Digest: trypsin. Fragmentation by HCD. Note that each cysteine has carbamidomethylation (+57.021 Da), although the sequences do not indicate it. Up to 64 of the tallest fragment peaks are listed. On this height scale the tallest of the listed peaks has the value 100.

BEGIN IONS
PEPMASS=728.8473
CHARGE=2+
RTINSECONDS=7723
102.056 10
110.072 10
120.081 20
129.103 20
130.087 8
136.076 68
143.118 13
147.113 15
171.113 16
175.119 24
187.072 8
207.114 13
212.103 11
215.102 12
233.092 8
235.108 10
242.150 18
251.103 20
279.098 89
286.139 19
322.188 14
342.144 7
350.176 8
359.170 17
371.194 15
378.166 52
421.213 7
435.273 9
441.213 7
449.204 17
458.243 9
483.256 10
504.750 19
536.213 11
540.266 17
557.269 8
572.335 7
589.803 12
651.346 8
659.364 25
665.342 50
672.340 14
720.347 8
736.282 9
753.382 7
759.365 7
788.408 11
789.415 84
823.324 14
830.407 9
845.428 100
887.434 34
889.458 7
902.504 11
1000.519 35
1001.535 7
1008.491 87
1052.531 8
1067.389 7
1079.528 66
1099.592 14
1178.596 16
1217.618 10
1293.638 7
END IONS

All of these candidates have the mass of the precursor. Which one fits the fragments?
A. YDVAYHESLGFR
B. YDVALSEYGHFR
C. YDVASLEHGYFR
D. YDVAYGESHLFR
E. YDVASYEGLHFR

D. Looking at matched b and y ions, we get 13 for A, 12 for B, 12 for C, 16 for D and 13 for E.

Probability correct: 99%
Fragment matches: {"y7": 845.428, "b2": 279.098, "y8": 1008.491, "immonium Y": 136.076, "y9": 1079.528, "b3": 378.166, "y5": 659.364, "y1": 175.119, "immonium F": 120.081, "a2": 251.103, "y8^2": 504.750, "internal-DVA": 286.139, "b4": 449.204, "y9^2": 540.266, "y10": 1178.596, "internal-VA": 171.113, "y2": 322.188, "internal-AY-CO": 207.114, "internal-VA-CO": 143.118, "y10^2": 589.803, "internal-DV": 215.102, "y6": 788.408, "internal-AY": 235.108, "immonium E": 102.056, "immonium H": 110.072, "y3": 435.273, "internal-GE": 187.072, "y4": 572.335}